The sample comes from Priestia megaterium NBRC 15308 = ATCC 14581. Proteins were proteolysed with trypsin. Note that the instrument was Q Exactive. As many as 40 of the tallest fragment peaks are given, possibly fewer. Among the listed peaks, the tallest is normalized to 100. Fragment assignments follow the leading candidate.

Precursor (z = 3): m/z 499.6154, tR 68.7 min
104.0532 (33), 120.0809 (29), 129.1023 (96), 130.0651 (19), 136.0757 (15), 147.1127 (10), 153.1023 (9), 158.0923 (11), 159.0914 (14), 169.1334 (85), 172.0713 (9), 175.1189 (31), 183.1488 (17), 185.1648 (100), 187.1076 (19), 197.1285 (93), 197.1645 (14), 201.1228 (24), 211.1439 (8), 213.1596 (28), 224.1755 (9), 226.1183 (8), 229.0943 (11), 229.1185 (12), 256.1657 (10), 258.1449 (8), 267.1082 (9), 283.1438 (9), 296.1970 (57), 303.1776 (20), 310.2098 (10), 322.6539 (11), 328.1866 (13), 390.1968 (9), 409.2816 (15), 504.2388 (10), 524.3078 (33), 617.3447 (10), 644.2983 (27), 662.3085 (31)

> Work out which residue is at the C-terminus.
The residue is lysine (K).

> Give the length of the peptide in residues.
Peptide length = 14 residues.

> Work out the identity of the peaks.
147.1127 [y1 +K]; 390.1968 [y3 +NE]; 504.2388 [y4 +N]; 662.3085 [y6 +GT]; 213.1596 [b2 +VL]; 310.2098 [b3 +P]; 409.2816 [b4 +V]; 129.1023 [y1-H2O]; 258.1449 [y2-H2O]; 644.2983 [y6-H2O]; 322.6539 [y6-H2O(2+)]; 185.1648 [a2]; 296.1970 [int. PVV]; 328.1866 [int. VLD]; 524.3078 [int. PVVLD]

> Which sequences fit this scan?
{"VLPVVLDVGTNNEK": 0.99}

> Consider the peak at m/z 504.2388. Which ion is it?
m/z 504.2388 is due to y4, that is, the last 4 residues (NNEK), charge 1+.

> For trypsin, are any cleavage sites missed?
Missed cleavages: none.